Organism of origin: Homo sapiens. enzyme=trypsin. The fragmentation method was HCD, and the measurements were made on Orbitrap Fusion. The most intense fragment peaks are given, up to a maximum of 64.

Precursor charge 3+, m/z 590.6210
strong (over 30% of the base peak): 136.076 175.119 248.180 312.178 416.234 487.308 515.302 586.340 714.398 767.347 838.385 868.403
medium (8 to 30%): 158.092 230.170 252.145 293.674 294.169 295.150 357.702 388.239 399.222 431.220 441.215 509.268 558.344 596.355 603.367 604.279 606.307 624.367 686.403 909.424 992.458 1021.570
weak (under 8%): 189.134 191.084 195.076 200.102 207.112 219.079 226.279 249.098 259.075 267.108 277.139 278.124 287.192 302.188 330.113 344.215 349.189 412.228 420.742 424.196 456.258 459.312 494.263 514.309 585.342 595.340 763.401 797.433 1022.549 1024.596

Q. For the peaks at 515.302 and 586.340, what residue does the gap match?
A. The separation is 71.038, consistent with alanine (A) at residue mass 71.037.

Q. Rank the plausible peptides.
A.
1. [TMT6plex]-GEVAQM[Oxidation]AAYYEHR	99%

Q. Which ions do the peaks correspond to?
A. 312.178 -> y2, 515.302 -> b3, 586.340 -> b4, 175.119 -> y1, 714.398 -> b5, 767.347 -> y5, 416.234 -> b2, 136.076 -> immonium Y, 838.385 -> y6, 487.308 -> a3, 230.170 -> cleaved tag, 909.424 -> y7, 604.279 -> y4, 295.150 -> y2-NH3, 992.458 -> y8-CH4SO, 388.239 -> a2, 294.169 -> y2-H2O, 686.403 -> a5, 158.092 -> y1-NH3, 558.344 -> a4, 191.084 -> internal-M[Oxidation]A-CO, 200.102 -> internal-AQ, 287.192 -> b1, 267.108 -> internal-EH, 219.079 -> internal-M[Oxidation]A, 249.098 -> internal-EH-H2O, 797.433 -> b6-CH4SO, 424.196 -> y3-NH3

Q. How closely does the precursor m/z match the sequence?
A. +0.3 ppm, based on a calculated m/z of 590.6208.